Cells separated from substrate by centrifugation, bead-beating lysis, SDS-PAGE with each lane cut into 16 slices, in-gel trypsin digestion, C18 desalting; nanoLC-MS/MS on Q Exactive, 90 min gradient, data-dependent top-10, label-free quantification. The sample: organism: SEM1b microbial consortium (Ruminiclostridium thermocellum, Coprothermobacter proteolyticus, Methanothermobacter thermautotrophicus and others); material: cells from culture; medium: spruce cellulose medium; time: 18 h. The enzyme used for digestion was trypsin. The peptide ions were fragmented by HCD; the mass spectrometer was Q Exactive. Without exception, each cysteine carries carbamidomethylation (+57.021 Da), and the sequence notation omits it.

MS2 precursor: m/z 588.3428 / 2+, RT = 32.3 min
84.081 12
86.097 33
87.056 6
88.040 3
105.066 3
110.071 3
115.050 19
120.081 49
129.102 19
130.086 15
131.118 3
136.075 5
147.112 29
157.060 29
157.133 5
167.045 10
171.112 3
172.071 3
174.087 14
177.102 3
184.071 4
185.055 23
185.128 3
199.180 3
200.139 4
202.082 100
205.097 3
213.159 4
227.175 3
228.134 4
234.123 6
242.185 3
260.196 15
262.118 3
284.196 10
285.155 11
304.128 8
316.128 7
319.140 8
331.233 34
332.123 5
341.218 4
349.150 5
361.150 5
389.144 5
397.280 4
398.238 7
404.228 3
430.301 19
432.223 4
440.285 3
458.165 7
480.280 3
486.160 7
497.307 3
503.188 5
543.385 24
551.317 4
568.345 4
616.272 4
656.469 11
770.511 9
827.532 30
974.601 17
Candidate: SNFGNILVALK
Est. probability: 0.99
PTMs: none
Chemical formula: C54H90N14O15
Calculated mass: 1174.6710 Da
Mass error: +0.0 ppm
Intensity explained: 82%
Cleavages seen: 9 of 10
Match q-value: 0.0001
Protein match: Probable glycine dehydrogenase (decarboxylating) subunit 2 (gcvPB, B5Y9D3)
Location: 322-332
Organism: Coprothermobacter proteolyticus
Residues the ladder does not order: S1-N2
Fragment annotation:
84.081 12 imm(K-NH3)
86.097 33 imm(L/I)
87.056 6 imm(N)
88.040 3 ?
105.066 3 ?
110.071 3 ?
115.050 19 ?
120.081 49 imm(F)
129.102 19 y1-H2O
130.086 15 y1-NH3
131.118 3 ?
136.075 5 ?
147.112 29 y1
157.060 29 ?
157.133 5 int AL-CO
167.045 10 ?
171.112 3 int VA
172.071 3 int GN
174.087 14 a2
177.102 3 int FG-CO
184.071 4 b2-H2O
185.055 23 b2-NH3
185.128 3 int AL
199.180 3 int IL-CO
200.139 4 int NI-CO
202.082 100 b2
205.097 3 int FG
213.159 4 int LV
227.175 3 int IL
228.134 4 int NI
234.123 6 int NF-CO
242.185 3 y2-H2O
260.196 15 y2
262.118 3 int NF
284.196 10 int LVA
285.155 11 int GNI
304.128 8 ?
316.128 7 ?
319.140 8 int NFG
331.233 34 y3
332.123 5 b3-NH3
341.218 4 int NIL
349.150 5 b3
361.150 5 ?
389.144 5 b4-NH3
397.280 4 int ILVA
398.238 7 int GNIL
404.228 3 ?
430.301 19 y4
432.223 4 int FGNI
440.285 3 int NILV
458.165 7 ?
480.280 3 ?
486.160 7 ?
497.307 3 ?
503.188 5 b5-NH3
543.385 24 y5
551.317 4 ?
568.345 4 ?
616.272 4 b6-NH3
656.469 11 y6
770.511 9 y7
827.532 30 y8
974.601 17 y9